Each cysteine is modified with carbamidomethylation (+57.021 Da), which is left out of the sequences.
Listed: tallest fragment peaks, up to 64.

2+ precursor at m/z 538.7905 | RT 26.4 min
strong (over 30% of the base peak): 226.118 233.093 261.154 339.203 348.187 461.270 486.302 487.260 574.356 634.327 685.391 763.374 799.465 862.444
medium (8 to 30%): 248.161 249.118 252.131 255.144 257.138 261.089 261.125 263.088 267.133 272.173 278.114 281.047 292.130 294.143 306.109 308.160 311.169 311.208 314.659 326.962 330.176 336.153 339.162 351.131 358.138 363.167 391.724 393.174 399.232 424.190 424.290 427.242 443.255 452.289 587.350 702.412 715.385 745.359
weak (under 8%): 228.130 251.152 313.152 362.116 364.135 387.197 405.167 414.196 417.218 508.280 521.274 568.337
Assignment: YNPQIISGGK, 0.99
Chemical formula: C48H77N13O15
Theoretical neutral mass: 1075.5662 Da
Precursor mass error: +0.2 ppm
Matched intensity: 41%
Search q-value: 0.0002
Marked peaks: [(348.187, "y(4)"), (461.270, "y(5)"), (339.203, "internal-PQI"), (574.356, "y(6)"), (799.465, "y(8)"), (261.154, "y(3)"), (685.391, "y(7)-NH3"), (702.412, "y(7)"), (261.089, "b(2)-NH3"), (278.114, "b(2)"), (452.289, "internal-PQII"), (443.255, "y(5)-H2O"), (358.138, "b(3)-NH3"), (330.176, "y(4)-H2O"), (391.724, "y(8)-NH3²⁺")]
Likely also present: NPVEFSQPR, 2+, precursor 537.27. Ions: y(2) 272.173, b(3) 311.169, y(4) 487.260, y(5) 634.327, y(6) 763.374, y(7) 862.444

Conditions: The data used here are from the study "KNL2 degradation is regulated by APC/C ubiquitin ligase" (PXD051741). The sample analysed here came from Arabidopsis thaliana. Recorded for this sample: extract: IgG bead affinity purification, in-gel tryptic digest. The sample was digested using trypsin. The instrument in this experiment was maXis.